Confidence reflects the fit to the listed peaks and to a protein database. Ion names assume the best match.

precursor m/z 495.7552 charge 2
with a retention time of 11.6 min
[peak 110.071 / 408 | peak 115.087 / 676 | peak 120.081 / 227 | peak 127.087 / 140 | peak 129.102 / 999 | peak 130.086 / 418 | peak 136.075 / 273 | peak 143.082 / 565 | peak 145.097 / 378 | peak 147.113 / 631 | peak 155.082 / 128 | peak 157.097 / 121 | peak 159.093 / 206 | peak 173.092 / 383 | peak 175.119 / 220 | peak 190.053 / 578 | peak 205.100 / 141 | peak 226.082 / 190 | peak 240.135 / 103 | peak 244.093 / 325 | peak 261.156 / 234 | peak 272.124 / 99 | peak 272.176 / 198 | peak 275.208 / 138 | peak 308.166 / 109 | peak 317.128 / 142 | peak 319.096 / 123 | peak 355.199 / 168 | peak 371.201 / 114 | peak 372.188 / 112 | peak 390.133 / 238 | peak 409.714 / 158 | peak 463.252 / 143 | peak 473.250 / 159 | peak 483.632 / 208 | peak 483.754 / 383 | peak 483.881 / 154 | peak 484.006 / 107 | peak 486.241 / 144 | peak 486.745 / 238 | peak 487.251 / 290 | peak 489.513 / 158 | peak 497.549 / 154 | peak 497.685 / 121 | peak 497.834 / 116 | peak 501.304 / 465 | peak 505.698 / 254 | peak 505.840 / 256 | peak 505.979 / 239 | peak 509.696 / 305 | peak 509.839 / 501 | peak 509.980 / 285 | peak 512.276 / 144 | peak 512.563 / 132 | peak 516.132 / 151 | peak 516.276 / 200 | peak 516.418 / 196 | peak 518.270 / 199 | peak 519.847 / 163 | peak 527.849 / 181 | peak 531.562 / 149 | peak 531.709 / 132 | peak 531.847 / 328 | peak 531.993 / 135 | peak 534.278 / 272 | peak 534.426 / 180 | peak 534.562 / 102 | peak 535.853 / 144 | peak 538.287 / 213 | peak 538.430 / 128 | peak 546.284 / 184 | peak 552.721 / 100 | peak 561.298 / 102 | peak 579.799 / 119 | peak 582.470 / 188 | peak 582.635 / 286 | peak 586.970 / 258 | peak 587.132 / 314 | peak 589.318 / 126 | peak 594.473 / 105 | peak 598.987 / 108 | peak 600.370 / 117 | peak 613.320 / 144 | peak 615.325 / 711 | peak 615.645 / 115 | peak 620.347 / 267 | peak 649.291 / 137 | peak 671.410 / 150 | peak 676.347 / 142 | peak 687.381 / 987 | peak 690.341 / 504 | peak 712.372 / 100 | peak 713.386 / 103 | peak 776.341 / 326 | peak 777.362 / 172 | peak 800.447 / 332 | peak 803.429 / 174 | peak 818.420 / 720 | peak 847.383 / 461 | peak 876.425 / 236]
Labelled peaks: y1 147.113, y2 261.156, y6 687.381, y7 818.420, y7^2 409.714, b2 173.092, y1-H2O 129.102, y1-NH3 130.086, y3-NH3 372.188, b2-H2O 155.082, a2 145.097
Assignment: ATMGQLQNK - confident, 98%
Formula: C40H71N13O14S | Calculated mass: 989.4964 Da | Error: -0.6 ppm | Explained intensity: 21% | From protein: Rho GTPase-activating protein 24 (Arhgap24, Q8C4V1) | Protein positions: 352-360 | Organism: Mus musculus | Order not shown by the fragments: A1-T2, G4-Q7

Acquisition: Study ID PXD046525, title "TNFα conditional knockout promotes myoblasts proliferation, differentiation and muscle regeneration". The sample under study is from Mus musculus. The study asks how loss of TNFα in muscle affects myoblast differentiation and which proteins in the TNFα pathway change. Primary myoblasts from floxed control and TNFα conditional knockout mice were differentiated for 2 days, and their nuclear and cytoplasmic proteins were profiled separately. The sample: material: primary myoblasts; genotype: floxed control (Tnf flox); time: 2 days differentiation; extract: nuclear protein fraction. Digestion was done with trypsin. Fragmentation was carried out by HCD, with Orbitrap Exploris 480 as the instrument.